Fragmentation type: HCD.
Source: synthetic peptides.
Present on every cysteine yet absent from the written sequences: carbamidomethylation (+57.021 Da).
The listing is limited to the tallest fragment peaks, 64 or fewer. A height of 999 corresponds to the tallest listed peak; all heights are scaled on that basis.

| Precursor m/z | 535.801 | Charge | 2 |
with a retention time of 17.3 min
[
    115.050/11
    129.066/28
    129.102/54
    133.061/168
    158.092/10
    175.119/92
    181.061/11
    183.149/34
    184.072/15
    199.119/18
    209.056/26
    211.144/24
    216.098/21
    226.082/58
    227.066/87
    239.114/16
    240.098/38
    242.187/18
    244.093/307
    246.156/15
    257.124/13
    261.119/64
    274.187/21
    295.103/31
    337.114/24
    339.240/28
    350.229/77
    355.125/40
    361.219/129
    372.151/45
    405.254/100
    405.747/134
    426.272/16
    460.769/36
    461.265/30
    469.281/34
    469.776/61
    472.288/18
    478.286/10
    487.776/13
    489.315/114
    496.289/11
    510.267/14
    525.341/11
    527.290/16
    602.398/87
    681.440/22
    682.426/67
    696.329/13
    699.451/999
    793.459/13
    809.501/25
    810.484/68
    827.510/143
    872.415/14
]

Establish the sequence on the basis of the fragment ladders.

The precursor's neutral mass is 1069.587 Da, given m/z 535.801 and charge 2+.

y ladder, starting at 19.018 for water plus a proton, read from the C-terminus:
y1 175.119: +156.101 = R
y2 274.187: +99.068 = V
y3 361.219: +87.032 = S
y4 489.315: +128.096 = K
y5 602.398: +113.083 = L/I
y6 699.451: +97.053 = P
y7 827.510: +128.059 = Q
Final y -> MH+: 243.08 = a gap that could be D + Q, or E + N, or G + W

The b ladder begins at 1.007 (a proton) and is read from the N-terminus:
b2 244.093: +243.086 = a gap that could be D + Q, or E + N, or G + W
b3 372.151: +128.058 = Q

Partial sequence: (243.086 Da)QPLKSVR. Any L could be I.

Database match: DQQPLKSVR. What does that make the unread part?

Gap 243.086 -> DQ (243.086)
The peptide's calculated mass is 1069.588 Da.

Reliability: 0.99
Annotated peaks: y1-NH3 at 158.092, y1 at 175.119, internal PL-CO at 183.149, internal PL at 211.144, a2 at 216.098, b2-H2O at 226.082, b2-NH3 at 227.066, internal LK at 242.187, b2 at 244.093, internal QQ at 257.124, y2 at 274.187, internal PLK at 339.240, y6++ at 350.229, b3-NH3 at 355.125, y3 at 361.219, b3 at 372.151, y7-H2O++ at 405.254, y7-NH3++ at 405.747, internal PLKS at 426.272, y8-H2O++ at 469.281, y8-NH3++ at 469.776, y4-NH3 at 472.288, y8++ at 478.286, y4 at 489.315, internal PLKSV at 525.341, p-NH3++ at 527.290, y5 at 602.398, y6-H2O at 681.440, y6-NH3 at 682.426, y6 at 699.451, y7-H2O at 809.501, y7-NH3 at 810.484, y7 at 827.510